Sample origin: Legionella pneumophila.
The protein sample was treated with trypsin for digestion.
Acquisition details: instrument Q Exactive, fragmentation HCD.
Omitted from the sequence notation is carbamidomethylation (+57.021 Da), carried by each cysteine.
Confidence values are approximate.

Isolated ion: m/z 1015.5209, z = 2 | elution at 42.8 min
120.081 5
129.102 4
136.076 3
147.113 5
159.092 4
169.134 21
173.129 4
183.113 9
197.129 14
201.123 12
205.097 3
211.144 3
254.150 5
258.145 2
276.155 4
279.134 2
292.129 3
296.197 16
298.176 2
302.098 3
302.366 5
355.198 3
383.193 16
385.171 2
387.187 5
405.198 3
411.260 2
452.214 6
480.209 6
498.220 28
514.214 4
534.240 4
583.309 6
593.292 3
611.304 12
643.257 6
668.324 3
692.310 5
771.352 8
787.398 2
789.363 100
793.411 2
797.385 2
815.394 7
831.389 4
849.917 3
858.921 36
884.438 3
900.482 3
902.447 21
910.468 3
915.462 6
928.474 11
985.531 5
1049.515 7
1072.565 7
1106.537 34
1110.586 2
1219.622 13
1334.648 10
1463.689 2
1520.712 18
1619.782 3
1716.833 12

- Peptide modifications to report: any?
  No, there is none to report.

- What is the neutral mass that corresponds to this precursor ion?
  Multiplying (m/z − 1.00728) by 2 gives a neutral mass of 2029.027 Da.

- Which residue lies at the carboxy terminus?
  Lysine, written K.

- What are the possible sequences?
  VTIPVGEDIGFLPGTEEEK
Confidence: 99%

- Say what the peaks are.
  120.081 → immonium F
129.102 → y1-H2O
147.113 → y1
169.134 → internal-PV-CO
173.129 → a2
183.113 → b2-H2O
197.129 → internal-PV
201.123 → b2
205.097 → internal-GF
211.144 → internal-IP
254.150 → internal-PVG
258.145 → y2-H2O
276.155 → y2
296.197 → b3-H2O
302.098 → internal-GED
383.193 → internal-PVGE
385.171 → internal-PGTE
387.187 → y3-H2O
405.198 → y3
411.260 → b4
498.220 → internal-PVGED
514.214 → internal-PGTEE
534.240 → y4
611.304 → internal-PVGEDI
643.257 → internal-PGTEEE
692.310 → y6
771.352 → y7-H2O
789.363 → y7
793.411 → b8-H2O
849.917 → y16-H2O++
858.921 → y16++
884.438 → y8-H2O
902.447 → y8
915.462 → y17++
1049.515 → y9
1106.537 → y10
1110.586 → b11-H2O
1219.622 → y11
1334.648 → y12
1463.689 → y13
1520.712 → y14
1619.782 → y15
1716.833 → y16